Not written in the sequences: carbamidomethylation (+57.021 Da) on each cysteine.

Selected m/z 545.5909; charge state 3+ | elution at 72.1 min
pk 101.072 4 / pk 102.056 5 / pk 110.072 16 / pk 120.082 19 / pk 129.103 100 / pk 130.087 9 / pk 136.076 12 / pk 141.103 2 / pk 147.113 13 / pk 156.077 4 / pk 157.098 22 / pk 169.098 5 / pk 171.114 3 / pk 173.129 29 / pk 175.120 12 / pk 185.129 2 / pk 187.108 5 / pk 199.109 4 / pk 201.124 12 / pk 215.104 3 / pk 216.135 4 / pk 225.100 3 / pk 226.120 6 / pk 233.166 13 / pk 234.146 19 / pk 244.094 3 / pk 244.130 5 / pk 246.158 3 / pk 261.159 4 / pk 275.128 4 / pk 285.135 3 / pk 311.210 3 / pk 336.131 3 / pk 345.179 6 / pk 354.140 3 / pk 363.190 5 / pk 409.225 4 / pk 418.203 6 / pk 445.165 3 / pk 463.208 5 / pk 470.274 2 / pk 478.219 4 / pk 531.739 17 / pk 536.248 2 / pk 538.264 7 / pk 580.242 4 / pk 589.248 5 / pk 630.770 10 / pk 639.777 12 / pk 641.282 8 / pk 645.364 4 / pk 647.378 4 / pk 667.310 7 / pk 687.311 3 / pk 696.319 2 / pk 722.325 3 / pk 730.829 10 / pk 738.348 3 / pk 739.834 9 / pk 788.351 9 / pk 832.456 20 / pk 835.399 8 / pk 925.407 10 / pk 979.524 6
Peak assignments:
E immonium	102.056
H immonium	110.072
F immonium	120.082
a2	129.103
y1-NH3	130.087
Y immonium	136.076
y1	147.113
b2	157.098
internal VS-H2O	169.098
internal SL-CO	173.129
internal VS	187.108
internal SL	201.124
a3	216.135
b3-H2O	226.120
y2	234.146
b3	244.130
internal HH	275.128
internal HF	285.135
internal TN[+0.9840]H-H2O	336.131
y3-H2O	345.179
internal TN[+0.9840]H	354.140
y3	363.190
y7++	463.208
y4	478.219
y8++	531.739
y9-H2O++	580.242
y9++	589.248
y10-H2O++	630.770
y10++	639.777
y5	641.282
y11-H2O++	687.311
y11++	696.319
y12-H2O++	730.829
y12++	739.834
y6	788.351
y7	925.407
ID: GVSLTN[+0.9840]HHFYDESK (very high, 99%)
Mods: deamidation on N6; Molecular formula: C72H103N19O25; Calculated mass: 1633.7373 Da; Precursor error: +8.3 ppm; Share of listed intensity explained: 74%; Backbone bonds with an ion: 12 of 13; Protein's organism: Homo sapiens; Order not fixed by the main ion series: G1-V2

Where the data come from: The analysed material came from Homo sapiens. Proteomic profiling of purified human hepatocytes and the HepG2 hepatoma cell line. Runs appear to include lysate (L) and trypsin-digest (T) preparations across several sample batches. Sample conditions: method: Q Exactive, LC-MS/MS. Protease used: trypsin. The method of fragmentation was HCD.